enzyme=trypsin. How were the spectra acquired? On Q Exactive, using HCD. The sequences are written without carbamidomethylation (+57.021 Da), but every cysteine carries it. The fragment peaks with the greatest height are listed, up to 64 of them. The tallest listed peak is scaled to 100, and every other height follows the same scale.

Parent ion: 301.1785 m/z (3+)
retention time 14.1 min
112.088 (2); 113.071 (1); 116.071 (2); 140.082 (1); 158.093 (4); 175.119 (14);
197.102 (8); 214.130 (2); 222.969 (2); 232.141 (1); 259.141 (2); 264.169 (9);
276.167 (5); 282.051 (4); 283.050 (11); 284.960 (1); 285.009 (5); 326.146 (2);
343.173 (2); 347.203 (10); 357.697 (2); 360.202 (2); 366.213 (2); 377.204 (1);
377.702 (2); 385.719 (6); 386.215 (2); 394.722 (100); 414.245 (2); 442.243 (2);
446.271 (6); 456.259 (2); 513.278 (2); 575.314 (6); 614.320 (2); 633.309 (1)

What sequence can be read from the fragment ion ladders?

Neutral mass 900.514 Da (precursor m/z 301.1785, 3+).

y series, C-terminal end first, starting from the mass of water plus a proton (19.018):
y1 175.119: +156.101 = R
y2 276.167: +101.048 = T
y3 347.203: +71.036 = A
y4 446.271: +99.068 = V
y5 575.314: +129.043 = E
Step from the last y ion to MH+: 326.21 = unidentified residues

What the steps support is <326.21>EVATR; they leave the rest open.

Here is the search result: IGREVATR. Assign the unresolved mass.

- IGR: calculated 326.207, observed 326.21
Its calculated mass is 900.514 Da, and the precursor gives 900.514.

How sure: 0.99
Explained peaks: 394.722 is y7²⁺, 175.119 is y1, 347.203 is y3, 575.314 is y5, 385.719 is y7-H2O²⁺, 446.271 is y4, 276.167 is y2, 158.093 is y1-NH3, 386.215 is y7-NH3²⁺, 343.173 is internal GRE, 112.088 is imm(R-NH3), 259.141 is y2-NH3, 214.130 is internal GR, 357.697 is y6-NH3²⁺, 366.213 is y6²⁺, 442.243 is internal GREV, 456.259 is b4